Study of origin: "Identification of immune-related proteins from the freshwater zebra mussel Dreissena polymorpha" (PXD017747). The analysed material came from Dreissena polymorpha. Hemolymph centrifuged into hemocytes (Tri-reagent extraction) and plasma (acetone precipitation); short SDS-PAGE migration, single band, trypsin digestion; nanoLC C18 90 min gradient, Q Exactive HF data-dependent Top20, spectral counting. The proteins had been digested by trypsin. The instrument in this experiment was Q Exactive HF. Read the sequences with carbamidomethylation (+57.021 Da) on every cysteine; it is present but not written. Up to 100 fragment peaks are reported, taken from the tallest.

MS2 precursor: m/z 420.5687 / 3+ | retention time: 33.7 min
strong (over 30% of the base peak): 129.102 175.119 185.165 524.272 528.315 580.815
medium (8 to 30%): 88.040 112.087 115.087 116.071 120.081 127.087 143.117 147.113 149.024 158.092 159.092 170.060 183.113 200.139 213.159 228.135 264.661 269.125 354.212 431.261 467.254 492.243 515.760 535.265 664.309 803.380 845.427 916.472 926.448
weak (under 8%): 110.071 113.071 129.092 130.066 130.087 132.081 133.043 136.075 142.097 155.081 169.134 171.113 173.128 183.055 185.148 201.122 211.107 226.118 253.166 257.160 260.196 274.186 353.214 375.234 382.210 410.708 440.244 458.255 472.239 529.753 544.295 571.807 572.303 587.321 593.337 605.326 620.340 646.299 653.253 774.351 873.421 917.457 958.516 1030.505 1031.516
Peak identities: y1 (175.119) | y2 (274.186) | y3 (375.234) | y4 (535.265) | y5 (664.309) | y6^2 (410.708) | y7^2 (467.254) | y8^2 (524.272) | y9^2 (580.815) | b2 (213.159) | y1-NH3 (158.092) | y2-NH3 (257.160) | y5-H2O (646.299) | y6-NH3 (803.380) | y7-NH3 (916.472) | y8-NH3 (1030.505) | y8-NH3^2 (515.760) | y9-H2O^2 (571.807) | y9-NH3^2 (572.303) | b6-H2O^2 (354.212) | a2 (185.165) | TV-CO internal (173.128) | TV-H2O internal (183.113) | LN-CO internal (200.139) | TV internal (201.122) | LN internal (228.135) | R-NH3 immonium (112.087) | C(cam) immonium (133.043)
Ranked matches:
1. VLNLRECTVR (confidence 99%)
PTMs: only the fixed ones | Theoretical neutral mass: 1258.6816 Da | Precursor mass error: +2.1 ppm | Bonds covered: 9 of 9 | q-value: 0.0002 | Precursor neutral mass: 1258.684 Da | Order not shown by the fragments: none